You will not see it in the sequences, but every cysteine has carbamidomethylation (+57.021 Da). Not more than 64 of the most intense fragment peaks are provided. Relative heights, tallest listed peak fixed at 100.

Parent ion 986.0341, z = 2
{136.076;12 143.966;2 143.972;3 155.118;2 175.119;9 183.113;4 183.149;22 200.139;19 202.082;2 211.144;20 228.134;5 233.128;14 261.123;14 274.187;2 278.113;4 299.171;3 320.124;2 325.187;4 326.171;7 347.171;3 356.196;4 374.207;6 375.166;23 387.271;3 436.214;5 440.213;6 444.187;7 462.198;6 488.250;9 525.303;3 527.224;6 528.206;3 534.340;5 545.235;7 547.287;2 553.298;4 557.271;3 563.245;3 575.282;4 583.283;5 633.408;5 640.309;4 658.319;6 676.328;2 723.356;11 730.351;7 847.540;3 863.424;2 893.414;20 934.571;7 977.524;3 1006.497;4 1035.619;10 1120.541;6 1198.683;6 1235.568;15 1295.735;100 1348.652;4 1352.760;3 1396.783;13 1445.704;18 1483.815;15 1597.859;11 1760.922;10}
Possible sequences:
- LPYNSTPYTSTIVFLVR: 0.99
Modifications: none; Chemical formula: C93H143N21O26; Calculated mass: 1970.0513 Da; Precursor mass error: +1.2 ppm; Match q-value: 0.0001; Observed mass: 1970.054 Da; Residues whose order the peaks leave open: L1-P2, T11-I12
Explained peaks:
- imm Y, 136.076
- y(1), 175.119
- a(2), 183.149
- internal NS, 202.082
- b(2), 211.144
- internal PY-CO, 233.128
- internal PY, 261.123
- y(2), 274.187
- internal YN, 278.113
- b(3)-H2O, 356.196
- b(3), 374.207
- internal PYN, 375.166
- y(3), 387.271
- internal PYNS, 462.198
- b(4), 488.250
- y(4), 534.340
- a(5), 547.287
- b(5)-H2O, 557.271
- internal PYNST, 563.245
- b(5), 575.282
- y(5), 633.408
- b(6)-H2O, 658.319
- b(6), 676.328
- y(7), 847.540
- y(8), 934.571
- parent-NH3 2+, 977.524
- y(9), 1035.619
- y(10), 1198.683
- y(11), 1295.735
- y(12), 1396.783
- y(13), 1483.815
- y(14), 1597.859
- y(15), 1760.922

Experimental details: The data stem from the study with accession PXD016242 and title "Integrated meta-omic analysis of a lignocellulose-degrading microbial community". Sample conditions: organism: SEM1b microbial consortium (Ruminiclostridium thermocellum, Coprothermobacter proteolyticus, Methanothermobacter thermautotrophicus and others); material: cells from culture; medium: spruce cellulose medium; time: 13 h. Digestion of the proteins employed trypsin. Fragmentation: HCD; instrument: Q Exactive.